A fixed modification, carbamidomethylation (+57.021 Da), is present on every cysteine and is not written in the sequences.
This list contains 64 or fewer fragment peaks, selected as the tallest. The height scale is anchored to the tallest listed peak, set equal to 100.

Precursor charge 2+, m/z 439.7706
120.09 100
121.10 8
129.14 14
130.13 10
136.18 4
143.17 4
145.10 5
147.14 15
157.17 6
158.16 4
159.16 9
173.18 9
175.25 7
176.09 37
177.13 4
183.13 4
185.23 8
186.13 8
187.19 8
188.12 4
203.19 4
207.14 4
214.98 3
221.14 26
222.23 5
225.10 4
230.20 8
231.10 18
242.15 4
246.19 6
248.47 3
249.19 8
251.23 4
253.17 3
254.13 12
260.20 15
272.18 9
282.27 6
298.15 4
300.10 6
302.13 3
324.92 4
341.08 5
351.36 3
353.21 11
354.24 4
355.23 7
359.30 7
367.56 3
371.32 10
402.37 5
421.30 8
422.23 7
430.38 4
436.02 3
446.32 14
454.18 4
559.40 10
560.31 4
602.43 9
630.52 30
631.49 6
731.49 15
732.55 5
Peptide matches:
1. FTAISVLK (secure, 99%)
Elemental formula: C42H71N9O11
Error: -0.7 ppm
Matched intensity: 31%
Backbone bonds with an ion: 7 of 7
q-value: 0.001
From protein: Cytochrome bo(3) ubiquinol oxidase subunit 2 (cyoA, P57544)
Protein positions: 211-218
Residues the ladder does not order: none
Fragment ions: 147.14 y1, 260.20 y2, 359.30 y3, 446.32 y4, 559.40 y5, 630.52 y6, 731.49 y7, 249.19 b2, 129.14 y1-H2O, 231.10 b2-H2O, 302.13 b3-H2O, 221.14 a2, 560.31 y5 13C, 631.49 y6 13C

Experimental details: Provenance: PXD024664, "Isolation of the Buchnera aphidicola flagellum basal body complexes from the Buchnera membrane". In terms of species, the sample is from Buchnera aphidicola str. APS (Acyrthosiphon pisum). The sample: strain: APS (symbiont of Acyrthosiphon pisum); material: Buchnera cells isolated from pea aphids; host: Acyrthosiphon pisum line LSR1, 4th instar. Proteins were cut into peptides with trypsin. The data come from Orbitrap Fusion. Low-resolution MS/MS; allow 0.5 m/z on fragment masses.